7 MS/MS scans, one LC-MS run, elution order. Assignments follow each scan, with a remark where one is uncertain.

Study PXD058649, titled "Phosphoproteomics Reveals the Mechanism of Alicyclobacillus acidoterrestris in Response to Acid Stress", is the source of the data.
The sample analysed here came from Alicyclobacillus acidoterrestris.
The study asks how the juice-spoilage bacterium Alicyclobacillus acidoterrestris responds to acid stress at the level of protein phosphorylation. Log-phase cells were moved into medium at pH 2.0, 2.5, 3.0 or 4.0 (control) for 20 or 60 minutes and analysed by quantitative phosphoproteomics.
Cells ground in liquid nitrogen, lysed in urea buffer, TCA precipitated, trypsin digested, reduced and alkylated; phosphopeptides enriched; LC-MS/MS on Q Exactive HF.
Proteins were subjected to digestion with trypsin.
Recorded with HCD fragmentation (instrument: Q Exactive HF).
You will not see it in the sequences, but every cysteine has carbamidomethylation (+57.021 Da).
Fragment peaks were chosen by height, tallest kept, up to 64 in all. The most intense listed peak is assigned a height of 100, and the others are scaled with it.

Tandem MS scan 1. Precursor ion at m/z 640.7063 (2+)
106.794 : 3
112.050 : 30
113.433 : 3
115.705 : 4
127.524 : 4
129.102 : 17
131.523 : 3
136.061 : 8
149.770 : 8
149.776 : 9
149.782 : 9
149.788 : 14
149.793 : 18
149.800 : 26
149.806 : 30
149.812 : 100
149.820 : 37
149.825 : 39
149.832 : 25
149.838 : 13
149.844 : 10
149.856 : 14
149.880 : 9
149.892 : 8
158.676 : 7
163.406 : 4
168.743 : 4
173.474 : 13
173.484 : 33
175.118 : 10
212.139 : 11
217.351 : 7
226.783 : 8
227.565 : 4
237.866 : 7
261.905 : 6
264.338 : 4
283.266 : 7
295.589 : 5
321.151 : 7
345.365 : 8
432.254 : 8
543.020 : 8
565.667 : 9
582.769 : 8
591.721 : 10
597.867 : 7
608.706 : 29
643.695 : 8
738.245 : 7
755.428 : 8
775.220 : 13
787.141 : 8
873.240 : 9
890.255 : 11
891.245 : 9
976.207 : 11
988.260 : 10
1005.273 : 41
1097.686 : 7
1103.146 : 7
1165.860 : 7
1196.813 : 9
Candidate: M[+15.9949]KDDNY[+79.9663]Y[+79.9663]R [0.90]
Ion assignments:
106.794 : 3 <n/a>
112.050 : 30 <n/a>
113.433 : 3 <n/a>
115.705 : 4 <n/a>
127.524 : 4 <n/a>
129.102 : 17 <n/a>
131.523 : 3 <n/a>
136.061 : 8 <n/a>
149.770 : 8 <n/a>
149.776 : 9 <n/a>
149.782 : 9 <n/a>
149.788 : 14 <n/a>
149.793 : 18 <n/a>
149.800 : 26 <n/a>
149.806 : 30 <n/a>
149.812 : 100 <n/a>
149.820 : 37 <n/a>
149.825 : 39 <n/a>
149.832 : 25 <n/a>
149.838 : 13 <n/a>
149.844 : 10 <n/a>
149.856 : 14 <n/a>
149.880 : 9 <n/a>
149.892 : 8 <n/a>
158.676 : 7 <n/a>
163.406 : 4 <n/a>
168.743 : 4 <n/a>
173.474 : 13 <n/a>
173.484 : 33 <n/a>
175.118 : 10 <y1>
212.139 : 11 <b2-CH4SO>
217.351 : 7 <n/a>
226.783 : 8 <n/a>
227.565 : 4 <n/a>
237.866 : 7 <n/a>
261.905 : 6 <n/a>
264.338 : 4 <n/a>
283.266 : 7 <n/a>
295.589 : 5 <n/a>
321.151 : 7 <n/a>
345.365 : 8 <n/a>
432.254 : 8 <n/a>
543.020 : 8 <n/a>
565.667 : 9 <n/a>
582.769 : 8 <n/a>
591.721 : 10 <precursor-H3PO4++>
597.867 : 7 <n/a>
608.706 : 29 <precursor-CH4SO++>
643.695 : 8 <n/a>
738.245 : 7 <n/a>
755.428 : 8 <n/a>
775.220 : 13 <y4>
787.141 : 8 <n/a>
873.240 : 9 <n/a>
890.255 : 11 <y5>
891.245 : 9 <n/a>
976.207 : 11 <n/a>
988.260 : 10 <y6-NH3>
1005.273 : 41 <y6>
1097.686 : 7 <n/a>
1103.146 : 7 <n/a>
1165.860 : 7 <n/a>
1196.813 : 9 <n/a>

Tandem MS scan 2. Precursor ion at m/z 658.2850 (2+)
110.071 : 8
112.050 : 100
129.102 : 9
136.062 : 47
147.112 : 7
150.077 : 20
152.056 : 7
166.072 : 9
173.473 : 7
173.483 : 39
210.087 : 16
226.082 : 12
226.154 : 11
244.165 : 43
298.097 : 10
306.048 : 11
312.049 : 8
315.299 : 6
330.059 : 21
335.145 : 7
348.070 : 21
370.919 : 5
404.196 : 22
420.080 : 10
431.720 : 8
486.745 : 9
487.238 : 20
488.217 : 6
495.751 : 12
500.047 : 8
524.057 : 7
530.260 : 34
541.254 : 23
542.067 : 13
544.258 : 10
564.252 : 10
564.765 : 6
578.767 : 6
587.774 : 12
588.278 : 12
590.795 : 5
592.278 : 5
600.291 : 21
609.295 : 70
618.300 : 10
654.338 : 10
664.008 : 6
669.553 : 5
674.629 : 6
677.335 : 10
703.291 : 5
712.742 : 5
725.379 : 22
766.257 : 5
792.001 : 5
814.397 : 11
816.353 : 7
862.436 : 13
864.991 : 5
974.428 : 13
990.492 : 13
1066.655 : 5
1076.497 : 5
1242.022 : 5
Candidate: ASS[+79.9663]QHAIHCPK [0.90]; alternatively AS[+79.9663]SQHAIHCPK [0.05]
Ion assignments for the leading candidate:
110.071 : 8 <H immonium>
112.050 : 100 <n/a>
129.102 : 9 <y1-H2O>
136.062 : 47 <n/a>
147.112 : 7 <y1>
150.077 : 20 <n/a>
152.056 : 7 <n/a>
166.072 : 9 <n/a>
173.473 : 7 <n/a>
173.483 : 39 <n/a>
210.087 : 16 <n/a>
226.082 : 12 <n/a>
226.154 : 11 <y2-H2O>
244.165 : 43 <y2>
298.097 : 10 <n/a>
306.048 : 11 <n/a>
312.049 : 8 <n/a>
315.299 : 6 <n/a>
330.059 : 21 <n/a>
335.145 : 7 <n/a>
348.070 : 21 <n/a>
370.919 : 5 <n/a>
404.196 : 22 <y3>
420.080 : 10 <n/a>
431.720 : 8 <y7++>
486.745 : 9 <n/a>
487.238 : 20 <y8-NH3++>
488.217 : 6 <n/a>
495.751 : 12 <y8++>
500.047 : 8 <n/a>
524.057 : 7 <n/a>
530.260 : 34 <y9-H3PO4++>
541.254 : 23 <y4>
542.067 : 13 <n/a>
544.258 : 10 <n/a>
564.252 : 10 <b6-H3PO4>
564.765 : 6 <n/a>
578.767 : 6 <n/a>
587.774 : 12 <n/a>
588.278 : 12 <n/a>
590.795 : 5 <n/a>
592.278 : 5 <n/a>
600.291 : 21 <n/a>
609.295 : 70 <precursor-H3PO4++>
618.300 : 10 <n/a>
654.338 : 10 <y5>
664.008 : 6 <n/a>
669.553 : 5 <n/a>
674.629 : 6 <n/a>
677.335 : 10 <b7-H3PO4>
703.291 : 5 <n/a>
712.742 : 5 <n/a>
725.379 : 22 <y6>
766.257 : 5 <n/a>
792.001 : 5 <n/a>
814.397 : 11 <b8-H3PO4>
816.353 : 7 <n/a>
862.436 : 13 <y7>
864.991 : 5 <n/a>
974.428 : 13 <b9-H3PO4>
990.492 : 13 <y8>
1066.655 : 5 <n/a>
1076.497 : 5 <n/a>
1242.022 : 5 <n/a>

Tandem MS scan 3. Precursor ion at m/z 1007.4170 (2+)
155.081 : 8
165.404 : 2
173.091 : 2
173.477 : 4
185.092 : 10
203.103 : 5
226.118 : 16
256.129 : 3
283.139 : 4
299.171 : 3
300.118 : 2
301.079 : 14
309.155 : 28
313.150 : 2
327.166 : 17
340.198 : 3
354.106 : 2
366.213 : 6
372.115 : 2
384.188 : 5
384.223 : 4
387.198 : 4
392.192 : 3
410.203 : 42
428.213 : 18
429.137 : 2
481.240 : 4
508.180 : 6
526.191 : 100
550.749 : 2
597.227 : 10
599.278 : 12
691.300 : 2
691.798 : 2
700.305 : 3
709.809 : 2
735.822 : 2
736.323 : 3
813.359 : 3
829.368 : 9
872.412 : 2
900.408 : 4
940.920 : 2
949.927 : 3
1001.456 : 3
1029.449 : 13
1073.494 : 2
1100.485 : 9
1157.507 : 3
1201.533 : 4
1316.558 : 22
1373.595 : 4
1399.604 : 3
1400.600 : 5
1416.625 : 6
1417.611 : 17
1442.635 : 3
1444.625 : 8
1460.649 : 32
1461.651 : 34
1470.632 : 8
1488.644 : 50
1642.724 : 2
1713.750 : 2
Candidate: TERPDTEAEATDTAPGAT[+79.9663]T [0.85]; alternatively TERPDTEAEATDTAPGATT[+79.9663] [0.15]
Ion assignments for the leading candidate:
155.081 : 8 <int. PG>
165.404 : 2 <n/a>
173.091 : 2 <int. AT>
173.477 : 4 <n/a>
185.092 : 10 <n/a>
203.103 : 5 <a2>
226.118 : 16 <int. APG>
256.129 : 3 <n/a>
283.139 : 4 <n/a>
299.171 : 3 <n/a>
300.118 : 2 <n/a>
301.079 : 14 <y2>
309.155 : 28 <n/a>
313.150 : 2 <n/a>
327.166 : 17 <int. TAPG>
340.198 : 3 <n/a>
354.106 : 2 <y3-H2O>
366.213 : 6 <n/a>
372.115 : 2 <y3>
384.188 : 5 <n/a>
384.223 : 4 <n/a>
387.198 : 4 <b3>
392.192 : 3 <n/a>
410.203 : 42 <n/a>
428.213 : 18 <y5-H3PO4>
429.137 : 2 <y4>
481.240 : 4 <n/a>
508.180 : 6 <y5-H2O>
526.191 : 100 <y5>
550.749 : 2 <b10++>
597.227 : 10 <y6>
599.278 : 12 <b5>
691.300 : 2 <n/a>
691.798 : 2 <n/a>
700.305 : 3 <b13-H2O++>
709.809 : 2 <n/a>
735.822 : 2 <b14-H2O++>
736.323 : 3 <b14-H2O++ iso1>
813.359 : 3 <n/a>
829.368 : 9 <b7>
872.412 : 2 <a8>
900.408 : 4 <b8>
940.920 : 2 <n/a>
949.927 : 3 <n/a>
1001.456 : 3 <a9>
1029.449 : 13 <b9>
1073.494 : 2 <n/a>
1100.485 : 9 <b10>
1157.507 : 3 <n/a>
1201.533 : 4 <b11>
1316.558 : 22 <b12>
1373.595 : 4 <n/a>
1399.604 : 3 <b13-H2O>
1400.600 : 5 <b13-H2O iso1>
1416.625 : 6 <n/a>
1417.611 : 17 <b13>
1442.635 : 3 <n/a>
1444.625 : 8 <n/a>
1460.649 : 32 <a14>
1461.651 : 34 <a14 iso1>
1470.632 : 8 <b14-H2O>
1488.644 : 50 <b14>
1642.724 : 2 <b16>
1713.750 : 2 <b17>

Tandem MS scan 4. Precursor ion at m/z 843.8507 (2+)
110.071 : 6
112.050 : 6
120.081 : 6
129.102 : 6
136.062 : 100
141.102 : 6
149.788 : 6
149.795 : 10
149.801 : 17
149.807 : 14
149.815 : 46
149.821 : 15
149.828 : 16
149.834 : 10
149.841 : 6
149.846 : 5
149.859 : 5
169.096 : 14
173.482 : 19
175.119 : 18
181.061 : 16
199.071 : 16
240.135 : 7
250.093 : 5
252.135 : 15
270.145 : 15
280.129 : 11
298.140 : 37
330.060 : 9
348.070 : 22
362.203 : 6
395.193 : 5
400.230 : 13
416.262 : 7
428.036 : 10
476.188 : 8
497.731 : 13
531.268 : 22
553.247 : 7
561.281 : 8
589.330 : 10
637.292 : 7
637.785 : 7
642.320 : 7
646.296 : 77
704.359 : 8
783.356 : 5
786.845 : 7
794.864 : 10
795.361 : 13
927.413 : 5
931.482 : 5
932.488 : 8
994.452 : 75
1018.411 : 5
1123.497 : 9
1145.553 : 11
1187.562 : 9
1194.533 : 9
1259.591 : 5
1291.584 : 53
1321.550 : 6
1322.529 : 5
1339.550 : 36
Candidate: [+42.0106]-S[+79.9663]SVPAEPNHDMPQR [0.60]; alternatively [+42.0106]-SS[+79.9663]VPAEPNHDMPQR [0.40]
Ion assignments for the leading candidate:
110.071 : 6 <H immonium>
112.050 : 6 <n/a>
120.081 : 6 <n/a>
129.102 : 6 <n/a>
136.062 : 100 <n/a>
141.102 : 6 <n/a>
149.788 : 6 <n/a>
149.795 : 10 <n/a>
149.801 : 17 <n/a>
149.807 : 14 <n/a>
149.815 : 46 <n/a>
149.821 : 15 <n/a>
149.828 : 16 <n/a>
149.834 : 10 <n/a>
149.841 : 6 <n/a>
149.846 : 5 <n/a>
149.859 : 5 <n/a>
169.096 : 14 <n/a>
173.482 : 19 <n/a>
175.119 : 18 <y1>
181.061 : 16 <n/a>
199.071 : 16 <b2-H3PO4>
240.135 : 7 <n/a>
250.093 : 5 <n/a>
252.135 : 15 <n/a>
270.145 : 15 <n/a>
280.129 : 11 <n/a>
298.140 : 37 <b3-H3PO4>
330.060 : 9 <n/a>
348.070 : 22 <n/a>
362.203 : 6 <n/a>
395.193 : 5 <b4-H3PO4>
400.230 : 13 <y3>
416.262 : 7 <n/a>
428.036 : 10 <n/a>
476.188 : 8 <n/a>
497.731 : 13 <y8++>
531.268 : 22 <y4>
553.247 : 7 <y9-H2O++>
561.281 : 8 <n/a>
589.330 : 10 <n/a>
637.292 : 7 <y11-H2O++>
637.785 : 7 <y11-NH3++>
642.320 : 7 <n/a>
646.296 : 77 <y5>
704.359 : 8 <n/a>
783.356 : 5 <y6>
786.845 : 7 <n/a>
794.864 : 10 <precursor-H3PO4++>
795.361 : 13 <precursor-H3PO4++ iso1>
927.413 : 5 <n/a>
931.482 : 5 <n/a>
932.488 : 8 <n/a>
994.452 : 75 <y8>
1018.411 : 5 <n/a>
1123.497 : 9 <y9>
1145.553 : 11 <n/a>
1187.562 : 9 <n/a>
1194.533 : 9 <y10>
1259.591 : 5 <n/a>
1291.584 : 53 <y11>
1321.550 : 6 <n/a>
1322.529 : 5 <n/a>
1339.550 : 36 <n/a>

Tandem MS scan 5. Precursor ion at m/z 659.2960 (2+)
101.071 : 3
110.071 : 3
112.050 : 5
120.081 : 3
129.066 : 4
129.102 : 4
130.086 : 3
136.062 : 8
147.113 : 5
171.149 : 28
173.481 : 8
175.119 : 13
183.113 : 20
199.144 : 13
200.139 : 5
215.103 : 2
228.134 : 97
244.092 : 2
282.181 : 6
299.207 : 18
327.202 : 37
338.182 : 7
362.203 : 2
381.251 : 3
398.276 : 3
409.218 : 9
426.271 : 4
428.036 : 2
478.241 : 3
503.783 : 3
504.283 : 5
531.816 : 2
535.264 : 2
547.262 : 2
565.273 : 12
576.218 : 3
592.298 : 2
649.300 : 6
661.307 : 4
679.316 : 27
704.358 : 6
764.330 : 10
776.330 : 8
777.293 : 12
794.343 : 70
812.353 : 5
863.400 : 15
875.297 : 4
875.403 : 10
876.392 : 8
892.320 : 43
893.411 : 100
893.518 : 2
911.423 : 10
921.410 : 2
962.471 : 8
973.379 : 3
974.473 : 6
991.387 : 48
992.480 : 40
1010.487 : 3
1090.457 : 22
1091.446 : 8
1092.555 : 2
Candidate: GAVVVDNSS[+79.9663]AYR [0.98]
Ion assignments:
101.071 : 3 <a2>
110.071 : 3 <n/a>
112.050 : 5 <n/a>
120.081 : 3 <n/a>
129.066 : 4 <b2>
129.102 : 4 <n/a>
130.086 : 3 <n/a>
136.062 : 8 <n/a>
147.113 : 5 <n/a>
171.149 : 28 <int. VV-CO>
173.481 : 8 <n/a>
175.119 : 13 <y1>
183.113 : 20 <n/a>
199.144 : 13 <int. VV>
200.139 : 5 <a3>
215.103 : 2 <int. VD>
228.134 : 97 <b3>
244.092 : 2 <n/a>
282.181 : 6 <n/a>
299.207 : 18 <a4>
327.202 : 37 <b4>
338.182 : 7 <y2>
362.203 : 2 <n/a>
381.251 : 3 <n/a>
398.276 : 3 <a5>
409.218 : 9 <y3>
426.271 : 4 <b5>
428.036 : 2 <n/a>
478.241 : 3 <y4-H3PO4>
503.783 : 3 <n/a>
504.283 : 5 <n/a>
531.816 : 2 <n/a>
535.264 : 2 <n/a>
547.262 : 2 <n/a>
565.273 : 12 <y5-H3PO4>
576.218 : 3 <y4>
592.298 : 2 <n/a>
649.300 : 6 <n/a>
661.307 : 4 <n/a>
679.316 : 27 <y6-H3PO4>
704.358 : 6 <n/a>
764.330 : 10 <n/a>
776.330 : 8 <n/a>
777.293 : 12 <y6>
794.343 : 70 <y7-H3PO4>
812.353 : 5 <n/a>
863.400 : 15 <n/a>
875.297 : 4 <y7-NH3>
875.403 : 10 <n/a>
876.392 : 8 <n/a>
892.320 : 43 <y7>
893.411 : 100 <y8-H3PO4>
893.518 : 2 <n/a>
911.423 : 10 <n/a>
921.410 : 2 <n/a>
962.471 : 8 <n/a>
973.379 : 3 <y8-H2O>
974.473 : 6 <n/a>
991.387 : 48 <y8>
992.480 : 40 <y9-H3PO4>
1010.487 : 3 <n/a>
1090.457 : 22 <y9>
1091.446 : 8 <n/a>
1092.555 : 2 <n/a>

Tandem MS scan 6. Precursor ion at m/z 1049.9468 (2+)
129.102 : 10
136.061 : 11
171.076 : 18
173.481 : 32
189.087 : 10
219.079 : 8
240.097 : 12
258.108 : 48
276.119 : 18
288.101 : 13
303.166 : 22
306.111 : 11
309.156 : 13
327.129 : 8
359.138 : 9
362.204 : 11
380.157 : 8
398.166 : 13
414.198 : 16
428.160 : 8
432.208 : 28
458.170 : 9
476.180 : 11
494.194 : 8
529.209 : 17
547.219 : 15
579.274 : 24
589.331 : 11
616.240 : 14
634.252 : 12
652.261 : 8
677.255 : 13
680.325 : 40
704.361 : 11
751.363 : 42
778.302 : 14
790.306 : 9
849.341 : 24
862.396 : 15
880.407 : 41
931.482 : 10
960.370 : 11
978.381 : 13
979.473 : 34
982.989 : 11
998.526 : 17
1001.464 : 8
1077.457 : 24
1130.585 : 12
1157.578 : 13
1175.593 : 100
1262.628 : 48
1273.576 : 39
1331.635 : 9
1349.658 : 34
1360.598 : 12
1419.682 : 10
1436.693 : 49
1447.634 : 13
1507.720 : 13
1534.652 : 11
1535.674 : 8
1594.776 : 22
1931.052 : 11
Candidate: TSSMSASSSPVVEATFESKS[+79.9663] [0.65]; alternatively TSSMSASSSPVVEATFES[+79.9663]KS [0.30]
Ion assignments for the leading candidate:
129.102 : 10 <n/a>
136.061 : 11 <n/a>
171.076 : 18 <b2-H2O>
173.481 : 32 <n/a>
189.087 : 10 <b2>
219.079 : 8 <int. SM>
240.097 : 12 <n/a>
258.108 : 48 <b3-H2O>
276.119 : 18 <b3>
288.101 : 13 <int. SSM-H2O>
303.166 : 22 <y3-H3PO4>
306.111 : 11 <int. SSM>
309.156 : 13 <n/a>
327.129 : 8 <n/a>
359.138 : 9 <n/a>
362.204 : 11 <n/a>
380.157 : 8 <n/a>
398.166 : 13 <n/a>
414.198 : 16 <n/a>
428.160 : 8 <n/a>
432.208 : 28 <y4-H3PO4>
458.170 : 9 <n/a>
476.180 : 11 <b5-H2O>
494.194 : 8 <b5>
529.209 : 17 <n/a>
547.219 : 15 <b6-H2O>
579.274 : 24 <y5-H3PO4>
589.331 : 11 <n/a>
616.240 : 14 <n/a>
634.252 : 12 <b7-H2O>
652.261 : 8 <b7>
677.255 : 13 <y5>
680.325 : 40 <y6-H3PO4>
704.361 : 11 <n/a>
751.363 : 42 <y7-H3PO4>
778.302 : 14 <y6>
790.306 : 9 <n/a>
849.341 : 24 <y7>
862.396 : 15 <n/a>
880.407 : 41 <y8-H3PO4>
931.482 : 10 <n/a>
960.370 : 11 <y8-H2O>
978.381 : 13 <y8>
979.473 : 34 <y9-H3PO4>
982.989 : 11 <n/a>
998.526 : 17 <n/a>
1001.464 : 8 <n/a>
1077.457 : 24 <y9>
1130.585 : 12 <n/a>
1157.578 : 13 <n/a>
1175.593 : 100 <y11-H3PO4>
1262.628 : 48 <y12-H3PO4>
1273.576 : 39 <y11>
1331.635 : 9 <n/a>
1349.658 : 34 <y13-H3PO4>
1360.598 : 12 <y12>
1419.682 : 10 <n/a>
1436.693 : 49 <y14-H3PO4>
1447.634 : 13 <y13>
1507.720 : 13 <y15-H3PO4>
1534.652 : 11 <y14>
1535.674 : 8 <n/a>
1594.776 : 22 <n/a>
1931.052 : 11 <n/a>

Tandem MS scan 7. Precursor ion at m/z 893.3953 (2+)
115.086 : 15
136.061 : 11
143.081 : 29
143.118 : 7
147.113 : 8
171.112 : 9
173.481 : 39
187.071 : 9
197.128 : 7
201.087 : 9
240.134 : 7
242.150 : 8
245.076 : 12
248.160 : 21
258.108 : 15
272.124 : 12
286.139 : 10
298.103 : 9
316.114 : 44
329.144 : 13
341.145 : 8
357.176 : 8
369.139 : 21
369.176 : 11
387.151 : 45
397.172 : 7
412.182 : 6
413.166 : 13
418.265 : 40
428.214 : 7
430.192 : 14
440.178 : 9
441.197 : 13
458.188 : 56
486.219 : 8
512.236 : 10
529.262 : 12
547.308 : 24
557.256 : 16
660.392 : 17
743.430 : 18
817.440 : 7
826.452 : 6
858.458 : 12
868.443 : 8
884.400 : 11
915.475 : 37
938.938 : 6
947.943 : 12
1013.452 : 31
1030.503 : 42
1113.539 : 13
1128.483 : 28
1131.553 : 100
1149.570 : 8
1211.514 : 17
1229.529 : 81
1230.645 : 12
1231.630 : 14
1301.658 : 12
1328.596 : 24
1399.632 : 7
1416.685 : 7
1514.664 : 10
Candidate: AAEDAVTDGDT[+79.9663]LEGLTK [0.99]
Ion assignments:
115.086 : 15 <a2>
136.061 : 11 <n/a>
143.081 : 29 <b2>
143.118 : 7 <int. AV-CO>
147.113 : 8 <y1>
171.112 : 9 <int. AV>
173.481 : 39 <n/a>
187.071 : 9 <int. DA>
197.128 : 7 <n/a>
201.087 : 9 <int. AE>
240.134 : 7 <n/a>
242.150 : 8 <n/a>
245.076 : 12 <int. ED>
248.160 : 21 <y2>
258.108 : 15 <n/a>
272.124 : 12 <b3>
286.139 : 10 <int. DAV>
298.103 : 9 <int. AED-H2O>
316.114 : 44 <int. AED>
329.144 : 13 <n/a>
341.145 : 8 <n/a>
357.176 : 8 <n/a>
369.139 : 21 <b4-H2O>
369.176 : 11 <n/a>
387.151 : 45 <b4>
397.172 : 7 <n/a>
412.182 : 6 <n/a>
413.166 : 13 <n/a>
418.265 : 40 <y4>
428.214 : 7 <n/a>
430.192 : 14 <a5>
440.178 : 9 <b5-H2O>
441.197 : 13 <n/a>
458.188 : 56 <b5>
486.219 : 8 <n/a>
512.236 : 10 <n/a>
529.262 : 12 <a6>
547.308 : 24 <y5>
557.256 : 16 <b6>
660.392 : 17 <y6>
743.430 : 18 <y7-H3PO4>
817.440 : 7 <n/a>
826.452 : 6 <n/a>
858.458 : 12 <y8-H3PO4>
868.443 : 8 <n/a>
884.400 : 11 <n/a>
915.475 : 37 <y9-H3PO4>
938.938 : 6 <n/a>
947.943 : 12 <n/a>
1013.452 : 31 <y9>
1030.503 : 42 <y10-H3PO4>
1113.539 : 13 <n/a>
1128.483 : 28 <y10>
1131.553 : 100 <y11-H3PO4>
1149.570 : 8 <n/a>
1211.514 : 17 <y11-H2O>
1229.529 : 81 <y11>
1230.645 : 12 <n/a>
1231.630 : 14 <n/a>
1301.658 : 12 <y13-H3PO4>
1328.596 : 24 <y12>
1399.632 : 7 <y13>
1416.685 : 7 <y14-H3PO4>
1514.664 : 10 <y14>